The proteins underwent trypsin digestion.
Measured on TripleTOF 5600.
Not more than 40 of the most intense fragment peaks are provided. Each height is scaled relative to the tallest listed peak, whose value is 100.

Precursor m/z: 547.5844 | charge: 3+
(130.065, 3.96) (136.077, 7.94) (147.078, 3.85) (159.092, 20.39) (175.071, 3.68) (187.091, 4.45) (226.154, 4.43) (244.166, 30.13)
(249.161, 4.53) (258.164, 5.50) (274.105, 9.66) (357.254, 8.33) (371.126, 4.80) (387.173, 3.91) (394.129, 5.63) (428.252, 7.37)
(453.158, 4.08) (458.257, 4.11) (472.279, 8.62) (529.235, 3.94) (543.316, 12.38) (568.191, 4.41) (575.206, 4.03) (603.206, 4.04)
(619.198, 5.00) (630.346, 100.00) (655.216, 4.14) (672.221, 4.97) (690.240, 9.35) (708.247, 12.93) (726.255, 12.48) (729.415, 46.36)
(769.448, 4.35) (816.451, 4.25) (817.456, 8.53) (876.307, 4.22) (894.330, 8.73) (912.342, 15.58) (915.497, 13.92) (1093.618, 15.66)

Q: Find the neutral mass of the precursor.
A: 1639.731 Da, where the mass equals 3 times (m/z − 1.00728).

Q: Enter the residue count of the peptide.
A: Number of residues: 15.

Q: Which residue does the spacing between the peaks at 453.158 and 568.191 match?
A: The residue matching the gap of 115.033 is aspartate (D), residue mass 115.027.

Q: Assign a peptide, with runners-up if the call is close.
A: SSYDDSAWVSADLPK
Confidence: 99%

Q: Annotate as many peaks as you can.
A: 244.166 is y2; 357.254 is y3; 472.279 is y4; 543.316 is y5; 630.346 is y6; 729.415 is y7; 915.497 is y8; 458.257 is y8++; 175.071 is b2; 453.158 is b4; 568.191 is b5; 655.216 is b6; 726.255 is b7; 912.342 is b8; 226.154 is y2-H2O; 708.247 is b7-H2O; 894.330 is b8-H2O; 147.078 is a2; 274.105 is int DSA; 136.077 is immonium Y; 159.092 is immonium W